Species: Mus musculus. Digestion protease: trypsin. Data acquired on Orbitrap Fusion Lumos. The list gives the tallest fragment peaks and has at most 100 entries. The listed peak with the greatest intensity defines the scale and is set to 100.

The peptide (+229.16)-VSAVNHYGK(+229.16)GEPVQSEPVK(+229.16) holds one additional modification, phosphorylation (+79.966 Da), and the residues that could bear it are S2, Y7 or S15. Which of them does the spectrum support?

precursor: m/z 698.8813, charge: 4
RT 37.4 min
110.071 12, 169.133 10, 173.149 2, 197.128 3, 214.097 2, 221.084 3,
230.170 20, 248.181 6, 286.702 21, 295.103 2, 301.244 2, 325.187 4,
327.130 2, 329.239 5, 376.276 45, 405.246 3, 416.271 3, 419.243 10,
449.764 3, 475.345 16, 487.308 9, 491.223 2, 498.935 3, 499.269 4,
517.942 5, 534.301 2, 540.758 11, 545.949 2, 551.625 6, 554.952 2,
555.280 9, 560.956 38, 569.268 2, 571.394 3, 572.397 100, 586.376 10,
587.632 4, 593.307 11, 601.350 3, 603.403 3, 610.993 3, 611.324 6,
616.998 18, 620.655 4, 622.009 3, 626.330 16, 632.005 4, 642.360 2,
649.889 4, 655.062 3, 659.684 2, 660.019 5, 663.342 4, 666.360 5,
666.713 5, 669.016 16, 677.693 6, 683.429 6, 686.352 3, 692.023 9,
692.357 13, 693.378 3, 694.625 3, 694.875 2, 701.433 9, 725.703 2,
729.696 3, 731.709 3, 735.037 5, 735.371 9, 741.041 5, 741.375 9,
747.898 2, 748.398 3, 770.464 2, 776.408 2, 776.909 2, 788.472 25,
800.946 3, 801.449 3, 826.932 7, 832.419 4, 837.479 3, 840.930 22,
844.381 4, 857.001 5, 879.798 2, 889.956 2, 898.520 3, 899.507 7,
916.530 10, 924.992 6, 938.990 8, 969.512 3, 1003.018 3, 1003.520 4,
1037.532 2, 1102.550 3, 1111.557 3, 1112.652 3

Fits Y7, not S2: b6(2+) at 419.243, b3 at 487.308 and b4 at 586.376. Y7 accounts for b11(3+) at 560.956, y5 at 788.472 and b11(2+) at 840.930, which S15 cannot do. The modification is assigned to Y7: (+229.16)-VSAVNHY(+79.97)GK(+229.16)GEPVQSEPVK(+229.16).

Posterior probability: 0.99
Labelled peaks: 376.28: y1 | 475.35: y2 | 572.40: y3 | 286.70: y3(2+) | 788.47: y5 | 916.53: y6 | 1112.65: y8 | 857.00: y12(2+) | 329.24: b1 | 416.27: b2 | 487.31: b3 | 586.38: b4 | 837.48: b6 | 419.24: b6(2+) | 540.76: b7(2+) | 569.27: b8(2+) | 747.90: b9(2+) | 498.94: b9(3+) | 776.41: b10(2+) | 517.94: b10(3+) | 840.93: b11(2+) | 560.96: b11(3+) | 593.31: b12(3+) | 938.99: b13(2+) | 626.33: b13(3+) | 1003.02: b14(2+) | 669.02: b14(3+) | 741.04: b16(3+) | 683.43: y4-H2O | 770.46: y5-H2O | 898.52: y6-H2O | 899.51: y6-NH3 | 449.76: y6-H2O(2+) | 969.51: y13-H2O(2+) | 832.42: b11-NH3(2+) | 1037.53: b15-H2O(2+) | 1102.55: b16-NH3(2+) | 301.24: a1 | 694.63: prec-NH3(4+) | 169.13: internal PV-CO | 197.13: internal PV | 325.19: internal PVQ | 601.35: internal GK(+229.16)GE | 110.07: imm. H | 230.17: intact tag | 499.27: b9(3+) isotope | 694.88: prec-NH3(4+) isotope | 741.38: b16(3+) isotope | 748.40: b9(2+) isotope | 776.91: b10(2+) isotope | 1003.52: b14(2+) isotope